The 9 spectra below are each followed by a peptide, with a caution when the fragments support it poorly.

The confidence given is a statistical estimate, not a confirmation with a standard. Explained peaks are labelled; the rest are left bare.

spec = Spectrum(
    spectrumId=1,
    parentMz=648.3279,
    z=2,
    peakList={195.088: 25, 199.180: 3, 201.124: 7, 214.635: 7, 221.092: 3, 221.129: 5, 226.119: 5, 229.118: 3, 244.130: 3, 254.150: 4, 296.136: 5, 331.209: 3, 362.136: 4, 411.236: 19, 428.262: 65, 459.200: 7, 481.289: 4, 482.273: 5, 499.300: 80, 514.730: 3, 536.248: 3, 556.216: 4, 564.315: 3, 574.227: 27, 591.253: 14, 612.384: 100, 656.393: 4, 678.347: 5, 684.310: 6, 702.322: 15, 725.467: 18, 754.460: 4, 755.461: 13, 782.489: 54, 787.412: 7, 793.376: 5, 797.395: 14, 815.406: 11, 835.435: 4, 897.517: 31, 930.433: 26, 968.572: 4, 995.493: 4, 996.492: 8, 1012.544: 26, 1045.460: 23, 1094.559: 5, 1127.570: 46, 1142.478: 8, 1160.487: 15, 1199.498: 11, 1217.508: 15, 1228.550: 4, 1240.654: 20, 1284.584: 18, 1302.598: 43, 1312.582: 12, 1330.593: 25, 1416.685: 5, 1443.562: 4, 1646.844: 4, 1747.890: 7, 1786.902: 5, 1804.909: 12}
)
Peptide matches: none found

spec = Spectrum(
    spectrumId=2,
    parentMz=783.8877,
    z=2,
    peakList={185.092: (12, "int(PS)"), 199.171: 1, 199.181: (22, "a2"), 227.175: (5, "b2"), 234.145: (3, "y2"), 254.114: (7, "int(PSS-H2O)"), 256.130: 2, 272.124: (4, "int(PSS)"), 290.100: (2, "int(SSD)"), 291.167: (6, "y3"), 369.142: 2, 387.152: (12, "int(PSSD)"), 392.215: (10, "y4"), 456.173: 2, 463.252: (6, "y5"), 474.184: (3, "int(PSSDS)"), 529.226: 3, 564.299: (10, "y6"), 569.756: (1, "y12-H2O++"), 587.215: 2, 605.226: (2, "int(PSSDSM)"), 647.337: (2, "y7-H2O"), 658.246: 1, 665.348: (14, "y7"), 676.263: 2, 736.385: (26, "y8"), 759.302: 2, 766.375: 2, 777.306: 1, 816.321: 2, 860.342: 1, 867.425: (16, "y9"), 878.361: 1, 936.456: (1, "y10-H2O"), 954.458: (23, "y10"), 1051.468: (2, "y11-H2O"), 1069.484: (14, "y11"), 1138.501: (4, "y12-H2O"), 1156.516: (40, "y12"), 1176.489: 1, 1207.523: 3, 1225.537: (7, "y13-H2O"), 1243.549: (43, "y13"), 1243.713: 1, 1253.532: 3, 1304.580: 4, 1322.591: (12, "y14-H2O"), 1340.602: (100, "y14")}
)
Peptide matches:
1. LIPSSDSMATTATGSK - 0.99
Bond coverage: 13 of 15
Residues whose order the peaks leave open: S15-K16

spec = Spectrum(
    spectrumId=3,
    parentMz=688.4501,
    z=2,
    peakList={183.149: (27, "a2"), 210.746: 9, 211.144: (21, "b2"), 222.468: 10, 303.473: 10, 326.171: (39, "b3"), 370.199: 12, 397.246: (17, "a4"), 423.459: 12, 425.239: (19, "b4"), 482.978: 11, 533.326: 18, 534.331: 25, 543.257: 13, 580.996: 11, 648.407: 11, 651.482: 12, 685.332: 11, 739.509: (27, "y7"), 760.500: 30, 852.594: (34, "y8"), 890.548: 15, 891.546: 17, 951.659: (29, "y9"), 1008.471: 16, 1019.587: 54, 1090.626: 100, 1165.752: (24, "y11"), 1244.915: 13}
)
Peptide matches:
1. PLDVVIPIGVLIK - 0.90
Bond coverage: 5 of 12
Residues whose order the peaks leave open: P1-L2, P7-K13

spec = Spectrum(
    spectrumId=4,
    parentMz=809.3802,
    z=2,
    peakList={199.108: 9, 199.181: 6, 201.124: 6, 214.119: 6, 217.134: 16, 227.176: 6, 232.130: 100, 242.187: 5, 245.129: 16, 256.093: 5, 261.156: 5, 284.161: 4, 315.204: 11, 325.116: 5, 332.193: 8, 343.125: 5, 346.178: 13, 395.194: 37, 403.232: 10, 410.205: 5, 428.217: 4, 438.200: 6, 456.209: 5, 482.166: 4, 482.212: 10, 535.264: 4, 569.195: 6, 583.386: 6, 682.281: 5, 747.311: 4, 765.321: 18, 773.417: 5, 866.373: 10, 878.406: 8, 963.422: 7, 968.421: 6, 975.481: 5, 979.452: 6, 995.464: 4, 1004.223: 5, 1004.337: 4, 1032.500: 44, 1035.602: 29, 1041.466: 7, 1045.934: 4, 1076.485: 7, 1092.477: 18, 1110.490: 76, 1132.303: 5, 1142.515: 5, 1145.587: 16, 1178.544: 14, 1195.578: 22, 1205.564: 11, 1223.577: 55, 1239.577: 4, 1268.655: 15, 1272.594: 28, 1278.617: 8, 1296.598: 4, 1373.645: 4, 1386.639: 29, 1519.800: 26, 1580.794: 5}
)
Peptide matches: unknown

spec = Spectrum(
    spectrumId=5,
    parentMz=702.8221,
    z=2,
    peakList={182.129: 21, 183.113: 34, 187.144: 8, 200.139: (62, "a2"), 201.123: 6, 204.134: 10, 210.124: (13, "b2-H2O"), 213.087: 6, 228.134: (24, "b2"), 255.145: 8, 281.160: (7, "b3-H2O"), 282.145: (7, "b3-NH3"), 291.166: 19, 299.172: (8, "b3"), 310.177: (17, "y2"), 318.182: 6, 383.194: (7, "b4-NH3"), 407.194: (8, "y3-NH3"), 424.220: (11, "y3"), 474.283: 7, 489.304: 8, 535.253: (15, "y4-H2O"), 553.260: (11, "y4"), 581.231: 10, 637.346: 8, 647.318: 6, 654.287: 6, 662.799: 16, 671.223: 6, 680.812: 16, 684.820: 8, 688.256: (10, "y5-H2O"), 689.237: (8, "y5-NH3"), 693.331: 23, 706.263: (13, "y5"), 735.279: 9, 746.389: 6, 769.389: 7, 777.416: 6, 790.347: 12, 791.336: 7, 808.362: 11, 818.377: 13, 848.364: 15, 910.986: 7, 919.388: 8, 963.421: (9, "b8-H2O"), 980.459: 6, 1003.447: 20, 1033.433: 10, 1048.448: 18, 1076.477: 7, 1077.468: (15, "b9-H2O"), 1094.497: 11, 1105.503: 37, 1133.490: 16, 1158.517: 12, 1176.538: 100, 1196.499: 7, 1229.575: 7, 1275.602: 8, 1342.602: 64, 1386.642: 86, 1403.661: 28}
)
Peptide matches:
1. QVATWIEENYK with an aluminium ion in place of three protons (+23.958 Da) (unlocalised) - 0.90

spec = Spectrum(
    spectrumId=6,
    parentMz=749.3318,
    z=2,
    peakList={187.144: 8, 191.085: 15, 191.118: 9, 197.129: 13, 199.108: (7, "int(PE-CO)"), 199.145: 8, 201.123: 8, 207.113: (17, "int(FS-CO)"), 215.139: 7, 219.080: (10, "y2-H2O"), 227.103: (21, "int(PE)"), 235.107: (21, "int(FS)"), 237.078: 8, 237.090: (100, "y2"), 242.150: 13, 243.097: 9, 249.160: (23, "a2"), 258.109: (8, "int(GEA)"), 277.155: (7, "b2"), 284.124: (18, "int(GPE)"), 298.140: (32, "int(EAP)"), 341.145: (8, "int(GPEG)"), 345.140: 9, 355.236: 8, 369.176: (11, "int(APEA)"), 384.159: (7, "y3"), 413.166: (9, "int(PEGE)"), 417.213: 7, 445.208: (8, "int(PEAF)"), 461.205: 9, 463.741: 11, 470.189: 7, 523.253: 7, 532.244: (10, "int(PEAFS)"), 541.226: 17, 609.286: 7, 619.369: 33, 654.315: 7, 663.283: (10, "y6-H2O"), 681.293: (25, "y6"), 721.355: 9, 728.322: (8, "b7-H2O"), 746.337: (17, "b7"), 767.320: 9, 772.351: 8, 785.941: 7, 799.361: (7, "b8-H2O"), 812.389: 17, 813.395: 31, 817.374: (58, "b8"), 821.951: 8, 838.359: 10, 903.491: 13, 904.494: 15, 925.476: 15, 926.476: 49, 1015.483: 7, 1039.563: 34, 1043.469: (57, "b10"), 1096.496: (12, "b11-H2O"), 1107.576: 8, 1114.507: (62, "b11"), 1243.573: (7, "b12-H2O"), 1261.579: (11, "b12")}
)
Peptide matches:
1. YIGPEGEAPEAFSM - 0.90
Bond coverage: 6 of 13
Residues whose order the peaks leave open: Y1-I2, G3-E7, P9-E10, S13-M14

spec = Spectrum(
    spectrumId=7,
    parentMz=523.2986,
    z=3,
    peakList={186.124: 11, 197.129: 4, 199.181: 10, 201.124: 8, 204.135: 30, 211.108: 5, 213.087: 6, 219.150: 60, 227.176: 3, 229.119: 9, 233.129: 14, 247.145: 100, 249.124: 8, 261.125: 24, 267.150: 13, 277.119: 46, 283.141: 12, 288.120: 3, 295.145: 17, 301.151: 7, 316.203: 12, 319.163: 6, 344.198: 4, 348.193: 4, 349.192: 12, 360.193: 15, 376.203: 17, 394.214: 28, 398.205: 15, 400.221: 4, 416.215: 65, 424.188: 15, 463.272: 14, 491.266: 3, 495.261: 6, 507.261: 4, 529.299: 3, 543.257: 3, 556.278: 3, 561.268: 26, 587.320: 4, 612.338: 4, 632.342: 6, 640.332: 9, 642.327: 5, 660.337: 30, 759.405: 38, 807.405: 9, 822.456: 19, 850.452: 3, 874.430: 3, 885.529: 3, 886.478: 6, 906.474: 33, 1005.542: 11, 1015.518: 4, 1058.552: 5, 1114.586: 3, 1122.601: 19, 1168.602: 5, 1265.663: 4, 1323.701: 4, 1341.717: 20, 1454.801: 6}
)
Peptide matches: no reliable match

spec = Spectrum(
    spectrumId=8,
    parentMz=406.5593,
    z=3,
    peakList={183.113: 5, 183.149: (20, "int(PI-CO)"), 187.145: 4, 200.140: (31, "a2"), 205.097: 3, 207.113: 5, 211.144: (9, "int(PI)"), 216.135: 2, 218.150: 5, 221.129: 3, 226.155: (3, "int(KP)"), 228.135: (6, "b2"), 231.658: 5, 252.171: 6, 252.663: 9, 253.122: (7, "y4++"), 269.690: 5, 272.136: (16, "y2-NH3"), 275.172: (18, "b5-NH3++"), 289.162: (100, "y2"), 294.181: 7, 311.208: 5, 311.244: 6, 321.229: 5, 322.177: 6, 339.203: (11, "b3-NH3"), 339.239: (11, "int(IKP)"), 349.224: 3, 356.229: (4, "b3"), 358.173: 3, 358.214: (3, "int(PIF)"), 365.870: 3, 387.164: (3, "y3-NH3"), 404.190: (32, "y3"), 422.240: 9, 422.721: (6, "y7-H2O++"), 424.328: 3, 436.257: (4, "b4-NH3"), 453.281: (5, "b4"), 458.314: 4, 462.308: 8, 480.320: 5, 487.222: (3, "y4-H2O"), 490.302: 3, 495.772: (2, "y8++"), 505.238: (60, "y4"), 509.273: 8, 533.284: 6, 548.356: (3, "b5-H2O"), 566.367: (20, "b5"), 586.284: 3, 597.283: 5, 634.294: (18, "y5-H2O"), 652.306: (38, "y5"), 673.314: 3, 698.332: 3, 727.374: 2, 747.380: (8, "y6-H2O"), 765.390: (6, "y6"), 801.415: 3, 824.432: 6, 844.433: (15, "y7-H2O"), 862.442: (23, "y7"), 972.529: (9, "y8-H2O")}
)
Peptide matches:
1. NIKPIFTDNR - 0.99
Bond coverage: 7 of 9
Residues whose order the peaks leave open: N1-I2, N9-R10

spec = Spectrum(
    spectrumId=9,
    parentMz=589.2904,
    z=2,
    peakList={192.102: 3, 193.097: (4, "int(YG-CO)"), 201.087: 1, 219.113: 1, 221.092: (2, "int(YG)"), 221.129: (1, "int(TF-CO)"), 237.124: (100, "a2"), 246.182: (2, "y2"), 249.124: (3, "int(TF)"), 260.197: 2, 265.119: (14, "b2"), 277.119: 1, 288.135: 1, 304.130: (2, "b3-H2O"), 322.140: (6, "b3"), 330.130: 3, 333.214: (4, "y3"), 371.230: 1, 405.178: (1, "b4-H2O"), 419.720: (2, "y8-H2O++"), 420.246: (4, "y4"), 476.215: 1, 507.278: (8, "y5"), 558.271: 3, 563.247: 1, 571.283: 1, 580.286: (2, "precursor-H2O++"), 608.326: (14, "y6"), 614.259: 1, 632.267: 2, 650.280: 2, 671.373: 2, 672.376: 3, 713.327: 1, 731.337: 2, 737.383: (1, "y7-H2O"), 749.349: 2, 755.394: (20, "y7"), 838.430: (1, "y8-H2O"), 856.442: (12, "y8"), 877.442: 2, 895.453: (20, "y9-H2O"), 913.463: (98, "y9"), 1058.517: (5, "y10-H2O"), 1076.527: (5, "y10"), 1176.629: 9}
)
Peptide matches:
1. TYGTFTSSSVK - 0.99
Bond coverage: 9 of 10
Residues whose order the peaks leave open: V10-K11

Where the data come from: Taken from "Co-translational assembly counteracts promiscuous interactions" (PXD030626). The sample material stems from Saccharomyces cerevisiae. Strep-Tactin affinity pull-down eluates reduced (TCEP), alkylated (IAA), S-trap tryptic digestion, OASIS desalting; nano-LC C18 (50 cm) 90 min gradient, data-dependent HCD on Orbitrap Fusion Lumos. Protease used: trypsin. Instrument | Orbitrap Fusion Lumos. Peaks come from MaxQuant's processed lists, in which most multiply charged fragments are given as 1+.